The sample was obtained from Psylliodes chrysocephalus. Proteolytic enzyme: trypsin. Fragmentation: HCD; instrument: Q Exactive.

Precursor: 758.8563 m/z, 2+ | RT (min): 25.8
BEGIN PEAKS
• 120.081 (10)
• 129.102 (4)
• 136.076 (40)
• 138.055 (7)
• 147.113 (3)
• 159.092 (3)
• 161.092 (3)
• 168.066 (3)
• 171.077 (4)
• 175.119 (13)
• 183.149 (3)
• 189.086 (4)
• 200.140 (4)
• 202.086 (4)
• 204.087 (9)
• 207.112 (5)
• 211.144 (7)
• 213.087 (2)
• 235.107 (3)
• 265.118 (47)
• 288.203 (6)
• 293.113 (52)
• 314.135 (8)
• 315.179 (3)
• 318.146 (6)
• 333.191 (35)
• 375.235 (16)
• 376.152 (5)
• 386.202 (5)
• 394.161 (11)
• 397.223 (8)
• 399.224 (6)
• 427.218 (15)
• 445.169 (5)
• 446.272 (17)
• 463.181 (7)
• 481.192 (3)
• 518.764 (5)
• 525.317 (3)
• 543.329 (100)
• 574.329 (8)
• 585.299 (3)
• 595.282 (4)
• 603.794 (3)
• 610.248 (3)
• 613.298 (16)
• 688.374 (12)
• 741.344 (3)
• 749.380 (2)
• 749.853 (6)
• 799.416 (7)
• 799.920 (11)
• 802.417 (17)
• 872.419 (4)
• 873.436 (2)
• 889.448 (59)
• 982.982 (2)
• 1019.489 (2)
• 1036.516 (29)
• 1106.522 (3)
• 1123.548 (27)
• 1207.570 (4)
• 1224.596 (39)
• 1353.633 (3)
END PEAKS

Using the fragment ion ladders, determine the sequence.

The precursor is at m/z 758.8563, its charge is 2+, and its neutral mass is 1515.698 Da.

Take water plus a proton (19.018) as the start and read the y series from the C-terminus:
y1 175.119: +156.101 = R
y2 288.203: +113.084 = L/I
y3 375.235: +87.032 = S
y4 446.272: +71.037 = A
y5 574.329: +128.057 = Q
y6 688.374: +114.045 = N
y7 802.417: +114.043 = N
y8 889.448: +87.031 = S
y9 1036.516: +147.068 = F
y10 1123.548: +87.032 = S
y11 1224.596: +101.048 = T
y12 1353.633: +129.037 = E
From the last y ion to the whole peptide (MH+): 163.07 = Y

b ions read from the N-terminal end; the starting point is a proton (1.007):
b2 293.113: +292.106 = a mass that would fit E + Y
b3 394.161: +101.048 = T
b4 481.192: +87.031 = S

It matches YETSFSNNQASLR, which is 1515.695 Da by calculation. Note that the steps do not separate L from I.

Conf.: 99%
Peaks accounted for:
120.081 imm F
136.076 imm Y
161.092 internal TS-CO
171.077 internal TS-H2O
175.119 y1
189.086 internal TS
207.112 internal SF-CO
235.107 internal SF
265.118 a2
288.203 y2
293.113 b2
375.235 y3
376.152 b3-H2O
394.161 b3
446.272 y4
463.181 b4-H2O
481.192 b4
518.764 y9²⁺
574.329 y5
603.794 y11-H2O²⁺
610.248 b5-H2O
688.374 y6
749.853 precursor-H2O²⁺
802.417 y7
872.419 y8-NH3
889.448 y8
1019.489 y9-NH3
1036.516 y9
1106.522 y10-NH3
1123.548 y10
1207.570 y11-NH3
1224.596 y11
1353.633 y12